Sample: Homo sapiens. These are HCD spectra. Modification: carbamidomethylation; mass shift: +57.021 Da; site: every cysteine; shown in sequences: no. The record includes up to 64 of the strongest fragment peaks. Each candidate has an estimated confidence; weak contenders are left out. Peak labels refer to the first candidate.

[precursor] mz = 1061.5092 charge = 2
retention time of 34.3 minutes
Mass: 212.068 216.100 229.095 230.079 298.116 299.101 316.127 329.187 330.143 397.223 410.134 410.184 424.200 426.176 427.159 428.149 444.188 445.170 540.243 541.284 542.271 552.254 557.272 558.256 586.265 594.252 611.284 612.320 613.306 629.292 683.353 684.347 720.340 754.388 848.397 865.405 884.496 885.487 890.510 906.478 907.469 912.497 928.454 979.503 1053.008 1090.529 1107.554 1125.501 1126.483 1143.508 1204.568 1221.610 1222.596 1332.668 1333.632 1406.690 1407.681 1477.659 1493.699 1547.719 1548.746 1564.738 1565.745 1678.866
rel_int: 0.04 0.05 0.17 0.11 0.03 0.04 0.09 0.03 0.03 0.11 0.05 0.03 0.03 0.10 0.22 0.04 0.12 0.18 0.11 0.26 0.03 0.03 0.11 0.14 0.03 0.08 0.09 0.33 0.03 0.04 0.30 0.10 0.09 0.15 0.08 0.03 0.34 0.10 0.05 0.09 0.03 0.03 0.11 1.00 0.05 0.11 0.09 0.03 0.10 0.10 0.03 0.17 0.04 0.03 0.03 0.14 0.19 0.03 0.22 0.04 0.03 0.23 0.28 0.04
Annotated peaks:
397.223 → y3
612.320 → y6
683.353 → y7
754.388 → y8
979.503 → y10
1107.554 → y11
1221.610 → y12
1406.690 → y14
1564.738 → y16
229.095 → b2
316.127 → b3
445.170 → b4
558.256 → b5
629.292 → b6
1143.508 → b11
1090.529 → y11-NH3
1204.568 → y12-NH3
1547.719 → y16-NH3
212.068 → b2-NH3
298.116 → b3-H2O
299.101 → b3-NH3
427.159 → b4-H2O
428.149 → b4-NH3
540.243 → b5-H2O
611.284 → b6-H2O
1125.501 → b11-H2O
1126.483 → b11-NH3
216.100 → internal ASG
329.187 → internal IASG
410.184 → internal GSHQ
1565.745 → y16 13C
Top hit: NNSQ(deam)IASGQNQPQAAAGSHQL (80%); else NNSQIASGQ(deam)NQPQAAAGSHQL (10%); else NNSQIASGQN(deam)QPQAAAGSHQL (5%)
Source protein: Rho GTPase-activating protein 17 (ARHGAP17, Q68EM7)
Protein's organism: Homo sapiens
Measured neutral mass: 2121.004 Da